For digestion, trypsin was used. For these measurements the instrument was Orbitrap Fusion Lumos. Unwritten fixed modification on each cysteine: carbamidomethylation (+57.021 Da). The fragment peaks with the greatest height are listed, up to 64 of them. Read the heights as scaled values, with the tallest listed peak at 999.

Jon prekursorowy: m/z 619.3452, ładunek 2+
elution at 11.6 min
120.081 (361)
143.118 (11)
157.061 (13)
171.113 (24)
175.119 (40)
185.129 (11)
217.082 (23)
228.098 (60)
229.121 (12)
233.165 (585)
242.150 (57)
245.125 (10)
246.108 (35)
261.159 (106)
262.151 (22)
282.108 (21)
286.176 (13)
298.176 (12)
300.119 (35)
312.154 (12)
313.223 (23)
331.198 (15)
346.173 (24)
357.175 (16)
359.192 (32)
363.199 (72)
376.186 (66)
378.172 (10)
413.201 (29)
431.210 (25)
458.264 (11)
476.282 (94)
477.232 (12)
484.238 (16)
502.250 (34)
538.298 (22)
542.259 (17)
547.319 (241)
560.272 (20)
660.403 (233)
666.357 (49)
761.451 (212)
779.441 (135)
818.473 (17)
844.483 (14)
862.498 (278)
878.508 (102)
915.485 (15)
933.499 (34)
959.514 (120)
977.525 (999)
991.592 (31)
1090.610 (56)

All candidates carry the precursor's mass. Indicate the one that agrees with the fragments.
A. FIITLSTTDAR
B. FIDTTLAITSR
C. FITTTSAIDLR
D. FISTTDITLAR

B - FIDTTLAITSR. Matched b and y ions stand at 4 for A, 13 for B, 4 for C and 4 for D.

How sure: 0.99
Peak assignments: 120.081 [imm. F], 175.119 [y1], 185.129 [int(LA)], 217.082 [int(DT)], 233.165 [a2], 245.125 [y2-NH3], 261.159 [b2], 262.151 [y2], 286.176 [int(TLA)], 346.173 [y3-NH3], 363.199 [y3], 376.186 [b3], 431.210 [int(IDTT)], 476.282 [y4], 477.232 [b4], 547.319 [y5], 560.272 [b5-H2O], 660.403 [y6], 761.451 [y7], 844.483 [y8-H2O], 862.498 [y8], 959.514 [y9-H2O], 977.525 [y9], 1090.610 [y10]